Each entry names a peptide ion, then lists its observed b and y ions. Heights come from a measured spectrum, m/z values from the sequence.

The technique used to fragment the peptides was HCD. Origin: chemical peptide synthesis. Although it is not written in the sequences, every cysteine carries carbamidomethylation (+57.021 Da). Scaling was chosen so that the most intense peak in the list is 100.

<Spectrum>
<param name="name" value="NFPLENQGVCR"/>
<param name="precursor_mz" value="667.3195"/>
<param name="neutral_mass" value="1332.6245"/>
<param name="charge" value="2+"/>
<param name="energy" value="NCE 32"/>
<masses>175.119 262.119 335.150 359.171 434.218 488.237 491.239 536.764 601.298 610.298 619.298 733.341 862.384 975.468 1072.520</masses>
<heights>5 9 8 7 2 1 16 74 2 5 9 27 47 25 100</heights>
<label>"y1" "b2" "y2" "b3" "y3" "y8(2+)" "y4" "y9(2+)" "b5" "y10(2+)" "y5" "y6" "y7" "y8" "y9"</label>
</Spectrum>

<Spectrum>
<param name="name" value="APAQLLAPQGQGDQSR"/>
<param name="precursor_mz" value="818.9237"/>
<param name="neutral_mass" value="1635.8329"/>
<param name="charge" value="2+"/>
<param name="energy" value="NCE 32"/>
<masses>169.097 175.119 240.134 368.193 390.210 481.277 486.728 562.258 594.361 665.398 690.317 747.338 783.405 875.397 972.449 1043.486 1156.571 1269.655 1397.713 1468.750</masses>
<heights>7 4 7 17 13 13 4 4 19 12 1 6 1 2 100 50 32 13 3 3</heights>
<label>"b2" "y1" "b3" "b4" "y3" "b5" "y9(2+)" "y5" "b6" "b7" "y6" "y7" "y15(2+)" "y8" "y9" "y10" "y11" "y12" "y13" "y14"</label>
</Spectrum>

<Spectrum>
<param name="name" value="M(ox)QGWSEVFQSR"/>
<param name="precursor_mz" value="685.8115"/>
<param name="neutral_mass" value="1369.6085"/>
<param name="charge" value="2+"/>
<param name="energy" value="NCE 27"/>
<masses>175.119 262.151 276.101 333.123 390.210 519.202 537.278 606.234 612.294 636.346 735.277 765.389 834.345 852.421 981.413 1038.500 1095.522 1109.472 1223.580</masses>
<heights>6 20 80 44 23 19 59 5 4 31 4 32 6 100 2 32 90 1 6</heights>
<label>"y1" "y2" "b2" "b3" "y3" "b4" "y4" "b5" "y10(2+)" "y5" "b6" "y6" "b7" "y7" "b8" "y8" "y9" "b9" "y10"</label>
</Spectrum>

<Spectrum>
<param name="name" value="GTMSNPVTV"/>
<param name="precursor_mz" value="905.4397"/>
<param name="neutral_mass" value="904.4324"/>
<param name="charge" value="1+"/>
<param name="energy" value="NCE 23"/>
<masses>219.134 415.255 491.192 529.298 588.245 616.330 687.313 747.371 788.361</masses>
<heights>4 100 11 10 5 4 37 2 36</heights>
<label>"y2" "y4" "b5" "y5" "b6" "y6" "b7" "y7" "b8"</label>
</Spectrum>

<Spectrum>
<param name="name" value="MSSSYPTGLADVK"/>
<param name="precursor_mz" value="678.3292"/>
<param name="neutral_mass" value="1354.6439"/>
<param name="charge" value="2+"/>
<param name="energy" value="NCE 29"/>
<masses>147.113 219.080 246.181 306.112 361.208 393.144 400.729 432.245 556.207 602.351 703.398 800.451 963.515 1050.547 1137.579</masses>
<heights>5 29 10 12 4 5 4 7 3 9 6 100 20 16 52</heights>
<label>"y1" "b2" "y2" "b3" "y3" "b4" "y8(2+)" "y4" "b5" "y6" "y7" "y8" "y9" "y10" "y11"</label>
</Spectrum>

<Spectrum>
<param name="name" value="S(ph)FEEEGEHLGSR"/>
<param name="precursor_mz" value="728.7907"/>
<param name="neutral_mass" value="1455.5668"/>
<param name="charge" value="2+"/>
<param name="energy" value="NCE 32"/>
<masses>175.119 262.151 315.074 319.172 378.193 432.257 442.715 444.117 507.236 569.315 571.757 573.159 645.291 698.358 755.379 884.422 1013.465 1025.325 1138.409 1142.507 1289.576</masses>
<heights>11 9 11 62 9 42 10 13 23 54 31 2 17 18 97 71 100 3 2 27 3</heights>
<label>"y1" "y2" "b2" "y3" "y7(2+)" "y4" "y8(2+)" "b3" "y9(2+)" "y5" "y10(2+)" "b4" "y11(2+)" "y6" "y7" "y8" "y9" "b8" "b9" "y10" "y11"</label>
</Spectrum>

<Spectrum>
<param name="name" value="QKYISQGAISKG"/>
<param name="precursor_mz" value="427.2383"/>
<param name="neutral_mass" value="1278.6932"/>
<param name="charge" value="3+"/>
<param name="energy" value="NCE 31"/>
<masses>202.629 204.134 238.147 257.161 291.166 330.687 404.250 420.224 475.287 532.309 533.308 576.325 620.340 660.367 747.400 748.399 860.484</masses>
<heights>8 45 4 5 100 2 55 22 21 71 23 4 8 6 9 3 2</heights>
<label>"y4(2+)" "y2" "y5(2+)" "b2" "y3" "y7(2+)" "y4" "b3" "y5" "y6" "b4" "y11(2+)" "b5" "y7" "y8" "b6" "y9"</label>
</Spectrum>

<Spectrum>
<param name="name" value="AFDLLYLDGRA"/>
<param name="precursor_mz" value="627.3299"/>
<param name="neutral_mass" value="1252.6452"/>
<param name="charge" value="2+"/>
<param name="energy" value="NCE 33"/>
<masses>219.113 303.178 334.140 418.204 447.224 531.289 560.308 694.352 807.436 920.520 1035.547</masses>
<heights>24 45 100 19 18 31 4 87 44 13 23</heights>
<label>"b2" "y3" "b3" "y4" "b4" "y5" "b5" "y6" "y7" "y8" "y9"</label>
</Spectrum>

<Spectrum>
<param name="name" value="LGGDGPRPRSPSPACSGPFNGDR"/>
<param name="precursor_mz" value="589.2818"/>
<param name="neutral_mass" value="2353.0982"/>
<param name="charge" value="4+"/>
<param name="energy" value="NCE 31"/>
<masses>171.113 175.119 228.134 290.146 304.643 343.161 347.167 353.169 381.680 393.207 425.196 449.237 461.210 589.307 608.279 637.834 652.315 653.337 671.322 673.352 705.331 728.672 747.679 753.368 762.353 796.884 825.394 849.385 851.392 947.455 1009.416 1080.453</masses>
<heights>5 16 1 2 1 2 20 57 11 2 2 16 51 69 58 1 3 1 11 100 78 7 51 27 37 16 100 35 3 4 6 2</heights>
<label>"b2" "y1" "b3" "y2" "y5(2+)" "b4" "y3" "y6(2+)" "y7(2+)" "b12(3+)" "y8(2+)" "b14(3+)" "y4" "b12(2+)" "y5" "b13(2+)" "y18(3+)" "b7" "y19(3+)" "b14(2+)" "y6" "y21(3+)" "y22(3+)" "b15(2+)" "y7" "b16(2+)" "b17(2+)" "y8" "y16(2+)" "b19(2+)" "y9" "y10"</label>
</Spectrum>

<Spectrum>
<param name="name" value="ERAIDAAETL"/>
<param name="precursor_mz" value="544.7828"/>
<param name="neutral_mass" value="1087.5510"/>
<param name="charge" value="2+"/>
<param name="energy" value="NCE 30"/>
<masses>132.102 233.150 328.672 362.192 364.190 428.712 470.272 479.235 585.299 656.336 727.373 856.416 957.464</masses>
<heights>27 65 2 1 7 5 3 12 14 24 51 100 18</heights>
<label>"y1" "y2" "b6(2+)" "y3" "b7(2+)" "b8(2+)" "b4" "b9(2+)" "b5" "b6" "b7" "b8" "b9"</label>
</Spectrum>

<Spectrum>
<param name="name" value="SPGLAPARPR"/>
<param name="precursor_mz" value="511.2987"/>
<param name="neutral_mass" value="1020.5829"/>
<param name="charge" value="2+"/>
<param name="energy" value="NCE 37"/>
<masses>175.119 185.092 242.114 272.172 298.685 334.204 355.198 390.746 419.256 424.243 426.235 428.273 467.783 499.310 596.363 667.400 750.426 780.484 837.505 847.478 934.558</masses>
<heights>14 28 89 25 31 21 20 11 20 2 15 3 98 5 100 55 6 10 35 3 2</heights>
<label>"y1" "b2" "b3" "y2" "y5(2+)" "y6(2+)" "b4" "y7(2+)" "y8(2+)" "b9(2+)" "b5" "y3" "y9(2+)" "y4" "y5" "y6" "b8" "y7" "y8" "b9" "y9"</label>
</Spectrum>

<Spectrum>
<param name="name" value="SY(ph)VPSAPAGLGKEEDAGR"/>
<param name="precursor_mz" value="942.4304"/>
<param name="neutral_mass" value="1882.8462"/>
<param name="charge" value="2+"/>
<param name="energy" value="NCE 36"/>
<masses>175.119 232.140 303.178 331.069 418.204 430.137 516.259 547.247 551.778 600.304 635.823 676.290 679.339 685.259 727.865 777.400 804.385 861.406 974.490 1031.512 1102.549 1199.601 1270.639 1357.671 1454.723</masses>
<heights>5 2 36 83 7 38 5 8 5 53 14 10 5 3 36 5 7 30 6 23 14 100 12 13 34</heights>
<label>"y1" "y2" "y3" "b2" "y4" "b3" "y10(2+)" "y5" "y11(2+)" "y12(2+)" "y13(2+)" "y6" "y14(2+)" "b6" "y15(2+)" "y16(2+)" "y7" "y8" "y9" "y10" "y11" "y12" "y13" "y14" "y15"</label>
</Spectrum>

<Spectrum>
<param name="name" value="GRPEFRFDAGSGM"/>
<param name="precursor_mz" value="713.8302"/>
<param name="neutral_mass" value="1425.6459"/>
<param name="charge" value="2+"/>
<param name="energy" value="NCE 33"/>
<masses>150.058 207.080 214.130 294.112 351.133 372.201 440.225 445.735 494.221 503.249 538.767 567.278 587.294 607.269 610.794 639.305 840.367 987.435 1213.531</masses>
<heights>14 16 38 4 2 8 16 4 2 100 4 4 3 11 5 5 2 20 56</heights>
<label>"y1" "y2" "b2" "y3" "y4" "b6(2+)" "b4" "b7(2+)" "y9(2+)" "b8(2+)" "b9(2+)" "b10(2+)" "b5" "y11(2+)" "b11(2+)" "b12(2+)" "y8" "y9" "y11"</label>
</Spectrum>